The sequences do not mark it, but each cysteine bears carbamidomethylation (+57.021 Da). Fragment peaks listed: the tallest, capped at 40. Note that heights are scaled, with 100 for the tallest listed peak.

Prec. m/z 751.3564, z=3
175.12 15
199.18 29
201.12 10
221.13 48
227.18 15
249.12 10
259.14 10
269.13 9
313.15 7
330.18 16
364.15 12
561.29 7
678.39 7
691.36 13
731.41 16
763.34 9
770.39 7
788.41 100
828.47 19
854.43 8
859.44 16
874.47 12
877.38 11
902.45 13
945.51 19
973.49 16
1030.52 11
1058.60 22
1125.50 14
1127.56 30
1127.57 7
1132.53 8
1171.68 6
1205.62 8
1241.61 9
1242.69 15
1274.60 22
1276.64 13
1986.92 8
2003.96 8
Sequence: TFDYFSHINPGNAPTNMAVR, 0.99
Chemical formula: C100H146N28O30S | Share of listed intensity explained: 53% | Protein's organism: Enterobacter cloacae | Stretches of unproven order: T1-F2, Y4-I8, T15-V19
Ions assigned:
788.41 → y7
221.13 → a2
1127.56 → y11
973.49 → y9
859.44 → y8
175.12 → y1
1125.50 → b9
691.36 → y6
364.15 → b3
1030.52 → y10
249.12 → b2
1241.61 → y12
269.13 → NPG internal
1986.92 → y18-NH3
854.43 → y16-H2O++
2003.96 → y18
313.15 → PTN internal

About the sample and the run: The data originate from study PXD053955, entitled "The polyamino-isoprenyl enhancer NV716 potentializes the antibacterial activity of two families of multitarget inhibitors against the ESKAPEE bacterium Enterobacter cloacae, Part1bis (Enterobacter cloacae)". Species of origin: Enterobacter cloacae. Experimental condition: strain: ATCC 23355; material: cell lysate; extract: streptavidin enrichment of click-labelled proteins. The peptides result from digestion with trypsin. Measurements were performed with Q Exactive Plus as the instrument. The software merged each recognised isotope cluster into one peak at charge 1.